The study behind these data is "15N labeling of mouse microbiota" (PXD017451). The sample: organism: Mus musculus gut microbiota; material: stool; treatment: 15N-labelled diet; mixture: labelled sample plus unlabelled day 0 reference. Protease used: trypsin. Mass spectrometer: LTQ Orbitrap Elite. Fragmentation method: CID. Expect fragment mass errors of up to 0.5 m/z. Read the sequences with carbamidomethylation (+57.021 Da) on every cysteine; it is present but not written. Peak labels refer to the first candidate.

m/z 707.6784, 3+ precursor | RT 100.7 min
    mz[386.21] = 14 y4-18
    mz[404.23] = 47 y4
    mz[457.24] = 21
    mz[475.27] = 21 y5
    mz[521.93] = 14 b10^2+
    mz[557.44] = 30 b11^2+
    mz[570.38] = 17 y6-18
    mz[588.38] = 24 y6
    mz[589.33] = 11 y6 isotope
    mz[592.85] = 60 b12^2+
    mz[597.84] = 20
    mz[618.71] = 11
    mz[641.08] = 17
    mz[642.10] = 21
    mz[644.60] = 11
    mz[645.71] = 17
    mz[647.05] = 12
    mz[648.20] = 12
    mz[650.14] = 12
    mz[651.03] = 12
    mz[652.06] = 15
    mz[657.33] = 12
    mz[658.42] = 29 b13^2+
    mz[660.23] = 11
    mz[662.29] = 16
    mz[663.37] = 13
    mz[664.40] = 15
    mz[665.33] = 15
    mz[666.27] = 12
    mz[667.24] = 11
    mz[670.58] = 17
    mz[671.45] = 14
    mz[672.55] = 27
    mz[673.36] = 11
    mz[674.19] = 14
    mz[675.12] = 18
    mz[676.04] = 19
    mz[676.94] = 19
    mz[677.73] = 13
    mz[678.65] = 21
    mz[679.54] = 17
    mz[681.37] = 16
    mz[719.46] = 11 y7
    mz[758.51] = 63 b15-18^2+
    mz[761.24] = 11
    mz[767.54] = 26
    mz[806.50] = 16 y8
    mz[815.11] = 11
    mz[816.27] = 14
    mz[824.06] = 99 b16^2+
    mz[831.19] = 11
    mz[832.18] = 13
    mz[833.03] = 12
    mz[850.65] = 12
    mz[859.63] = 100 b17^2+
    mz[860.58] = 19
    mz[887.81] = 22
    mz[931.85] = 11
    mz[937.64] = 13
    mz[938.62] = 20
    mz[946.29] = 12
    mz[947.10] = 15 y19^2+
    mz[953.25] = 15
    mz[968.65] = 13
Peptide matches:
  MPDLNAASLEAAMSMIAGTAR 65%
  MPDLNAASIEAAMSMIAGTAR 25%
I/L variants: identical fragment masses.